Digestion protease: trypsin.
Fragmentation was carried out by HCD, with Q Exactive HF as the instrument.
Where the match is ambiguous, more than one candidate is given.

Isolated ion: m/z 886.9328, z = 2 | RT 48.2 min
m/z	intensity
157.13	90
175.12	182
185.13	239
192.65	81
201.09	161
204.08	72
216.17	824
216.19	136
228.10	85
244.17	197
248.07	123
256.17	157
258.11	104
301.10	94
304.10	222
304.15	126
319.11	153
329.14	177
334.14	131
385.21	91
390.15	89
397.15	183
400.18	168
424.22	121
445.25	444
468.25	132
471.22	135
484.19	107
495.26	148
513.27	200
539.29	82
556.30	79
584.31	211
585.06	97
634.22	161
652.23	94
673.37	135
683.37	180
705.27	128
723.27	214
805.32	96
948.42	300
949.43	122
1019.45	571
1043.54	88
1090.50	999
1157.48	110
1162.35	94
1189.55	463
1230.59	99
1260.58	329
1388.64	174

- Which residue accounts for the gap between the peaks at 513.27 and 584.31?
  Gap of 71.04 observed, consistent with residue mass 71.04 for alanine (A).

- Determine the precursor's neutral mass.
  Take the m/z, subtract 1.00728, multiply what remains by 2, and you get 1771.851 Da.

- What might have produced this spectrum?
  LAAEGAAVAAC[+57.0215]DLDGAAAR (near certain)

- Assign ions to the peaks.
  1090.50: y11
1019.45: y10
1189.55: y12
445.25: y5
1260.58: y13
948.42: y9
185.13: b2
584.31: b7
513.27: b6
175.12: y1
683.37: b8
329.14: internal AAEG
1388.64: y15
201.09: internal AE
256.17: b3
495.26: b6-H2O
673.37: y7
424.22: b5-H2O
258.11: internal AEG
385.21: b4
157.13: a2